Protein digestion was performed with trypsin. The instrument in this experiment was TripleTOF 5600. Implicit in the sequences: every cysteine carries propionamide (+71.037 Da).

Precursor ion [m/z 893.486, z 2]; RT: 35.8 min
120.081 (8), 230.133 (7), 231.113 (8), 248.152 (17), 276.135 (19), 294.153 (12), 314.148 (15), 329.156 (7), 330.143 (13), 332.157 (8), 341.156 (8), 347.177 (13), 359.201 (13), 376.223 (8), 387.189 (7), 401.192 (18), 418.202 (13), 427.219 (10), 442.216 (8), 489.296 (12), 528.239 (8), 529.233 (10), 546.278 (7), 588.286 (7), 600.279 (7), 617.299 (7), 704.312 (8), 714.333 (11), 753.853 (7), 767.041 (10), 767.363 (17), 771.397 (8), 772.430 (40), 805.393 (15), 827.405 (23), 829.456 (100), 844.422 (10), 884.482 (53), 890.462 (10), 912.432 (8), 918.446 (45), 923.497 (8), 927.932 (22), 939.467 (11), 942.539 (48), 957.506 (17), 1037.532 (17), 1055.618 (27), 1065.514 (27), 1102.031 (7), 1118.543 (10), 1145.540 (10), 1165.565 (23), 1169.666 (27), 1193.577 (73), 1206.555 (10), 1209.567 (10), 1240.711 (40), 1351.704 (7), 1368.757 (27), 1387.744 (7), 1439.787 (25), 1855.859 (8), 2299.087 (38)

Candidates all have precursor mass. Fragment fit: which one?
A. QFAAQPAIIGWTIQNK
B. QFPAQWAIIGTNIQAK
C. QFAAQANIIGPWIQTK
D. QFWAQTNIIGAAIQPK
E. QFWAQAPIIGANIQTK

(C)

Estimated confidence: 99%
Peak annotations: 829.46: y7, 884.48: precursor-H2O^2, 942.54: y8, 772.43: y6, 1240.71: y11, 1169.67: y10, 1055.62: y9, 1368.76: y12, 1439.79: y13, 827.41: b8-NH3, 276.14: b2, 957.51: b9, 347.18: b3, 418.20: b4, 330.14: b3-NH3, 489.30: y4, 714.33: b7-NH3, 529.23: b5-NH3, 844.42: b8, 120.08: imm. F, 341.16: internal GPW, 376.22: y3, 329.16: b3-H2O, 600.28: b6-NH3, 617.30: b6, 1351.70: y12-NH3